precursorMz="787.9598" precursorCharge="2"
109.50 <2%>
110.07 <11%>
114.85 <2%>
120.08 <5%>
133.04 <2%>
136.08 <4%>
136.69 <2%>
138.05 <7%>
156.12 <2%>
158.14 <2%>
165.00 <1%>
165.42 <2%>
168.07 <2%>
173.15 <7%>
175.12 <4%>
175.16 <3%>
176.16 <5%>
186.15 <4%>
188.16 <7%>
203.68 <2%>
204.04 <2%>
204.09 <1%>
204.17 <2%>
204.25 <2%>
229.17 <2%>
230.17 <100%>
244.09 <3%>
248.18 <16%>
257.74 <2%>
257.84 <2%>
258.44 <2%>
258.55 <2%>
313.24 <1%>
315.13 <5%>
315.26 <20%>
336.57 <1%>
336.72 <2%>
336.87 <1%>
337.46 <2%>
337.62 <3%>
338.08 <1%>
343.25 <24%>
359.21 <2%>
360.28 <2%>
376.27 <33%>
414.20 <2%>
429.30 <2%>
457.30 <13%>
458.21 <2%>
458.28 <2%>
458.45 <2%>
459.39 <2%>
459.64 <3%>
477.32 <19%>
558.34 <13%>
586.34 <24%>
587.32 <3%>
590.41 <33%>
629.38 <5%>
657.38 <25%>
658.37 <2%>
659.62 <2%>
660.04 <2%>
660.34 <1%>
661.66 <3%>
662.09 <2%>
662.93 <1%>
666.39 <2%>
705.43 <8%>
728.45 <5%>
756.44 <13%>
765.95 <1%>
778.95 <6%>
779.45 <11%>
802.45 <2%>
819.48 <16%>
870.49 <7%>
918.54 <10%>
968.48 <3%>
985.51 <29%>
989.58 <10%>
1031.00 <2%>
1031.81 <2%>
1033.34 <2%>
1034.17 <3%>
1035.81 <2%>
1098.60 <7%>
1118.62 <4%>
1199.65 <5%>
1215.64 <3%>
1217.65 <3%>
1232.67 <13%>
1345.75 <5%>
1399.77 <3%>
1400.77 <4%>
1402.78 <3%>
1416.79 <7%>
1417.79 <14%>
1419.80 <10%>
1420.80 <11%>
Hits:
#1 [+229.1629]-INEAVNDLTK[+229.1629] (99%)
Modifications: a TMT 6/10/11-plex tag on the N-terminus and a TMT 6/10/11-plex tag on K10 | Chemical formula: C63[13C]8H121N15[15N]2O22 | Theoretical neutral mass: 1573.9081 Da | Matched intensity: 68% | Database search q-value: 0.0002 | From protein: Tetratricopeptide repeat domain 13 (Ttc13, A0A1L1SSC7) | Neutral mass: 1573.905 Da
Peak identities: cleaved tag (230.17), y3 (590.41), y1 (376.27), b7 (985.51), b4 (657.38), b1 (343.25), b3 (586.34), a1 (315.26), y2 (477.32), y5 (819.48), y9 (1232.67), b5 (756.44), b2 (457.30), a3 (558.34), parent-NH3++ (779.45), y6 (918.54), y7 (989.58), y4 (705.43), b6 (870.49), b8 (1098.60), parent-H2O++ (778.95), a4 (629.38), int. NEA (315.13), b9 (1199.65), a5 (728.45), y8 (1118.62), int. NE (244.09), b7-NH3 (968.48), y9-NH3 (1215.64), a2 (429.30), int. NEAV (414.20), y5-NH3 (802.45)

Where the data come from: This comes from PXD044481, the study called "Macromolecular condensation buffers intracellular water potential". Species of origin: Mus musculus. Recorded for this sample: material: primary lung fibroblasts; tmt channels: control, hypoosmotic, hyperosmotic, low temperature, high temperature (duplicates) mixed in one run. The enzyme used for digestion was trypsin. Run on Q Exactive, fragmented with HCD.